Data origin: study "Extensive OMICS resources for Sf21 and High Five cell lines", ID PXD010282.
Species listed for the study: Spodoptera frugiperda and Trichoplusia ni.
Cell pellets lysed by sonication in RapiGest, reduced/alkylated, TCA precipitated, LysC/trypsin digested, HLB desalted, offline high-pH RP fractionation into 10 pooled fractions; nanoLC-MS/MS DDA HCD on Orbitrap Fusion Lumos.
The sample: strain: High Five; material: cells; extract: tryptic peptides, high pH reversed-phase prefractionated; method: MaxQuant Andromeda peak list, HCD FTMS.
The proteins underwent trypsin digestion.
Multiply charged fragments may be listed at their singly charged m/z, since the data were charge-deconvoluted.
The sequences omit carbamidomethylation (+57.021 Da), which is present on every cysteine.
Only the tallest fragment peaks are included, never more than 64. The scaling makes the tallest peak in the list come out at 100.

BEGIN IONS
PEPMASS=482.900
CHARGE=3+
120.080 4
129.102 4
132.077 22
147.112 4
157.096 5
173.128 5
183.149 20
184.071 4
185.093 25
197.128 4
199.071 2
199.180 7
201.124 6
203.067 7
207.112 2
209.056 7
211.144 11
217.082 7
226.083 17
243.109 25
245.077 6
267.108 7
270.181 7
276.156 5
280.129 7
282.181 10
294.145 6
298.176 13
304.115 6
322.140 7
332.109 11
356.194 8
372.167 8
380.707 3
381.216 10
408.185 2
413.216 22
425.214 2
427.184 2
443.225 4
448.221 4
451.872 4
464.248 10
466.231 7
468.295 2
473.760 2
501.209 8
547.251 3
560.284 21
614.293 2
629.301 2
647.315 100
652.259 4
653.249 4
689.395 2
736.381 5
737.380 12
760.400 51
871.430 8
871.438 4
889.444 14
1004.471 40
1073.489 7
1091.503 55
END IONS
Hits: {"NQLSN[Deamidated]EISFHEK": "99%"}
Molecular formula: C62H95N17O23; Share of listed intensity explained: 66%; Bonds covered: 10 of 11; Residues whose order the peaks leave open: N1-Q2
Marked peaks:
120.080  F immonium
129.102  y1-H2O
147.112  y1
173.128  internal-LS-CO
201.124  internal-LS
203.067  internal-SN[Deamidated]
207.112  y3^2
217.082  internal-N[Deamidated]E-CO
226.083  b2-NH3
243.109  b2
245.077  internal-N[Deamidated]E
267.108  internal-HE
276.156  y2
332.109  internal-SN[Deamidated]E
356.194  b3
372.167  internal-SFH
380.707  y6^2
413.216  y3
425.214  b4-H2O
443.225  b4
501.209  internal-SFHE
560.284  y4
629.301  y5-H2O
647.315  y5
760.400  y6
871.430  y7-H2O
889.444  y7
1004.471  y8
1073.489  y9-H2O
1091.503  y9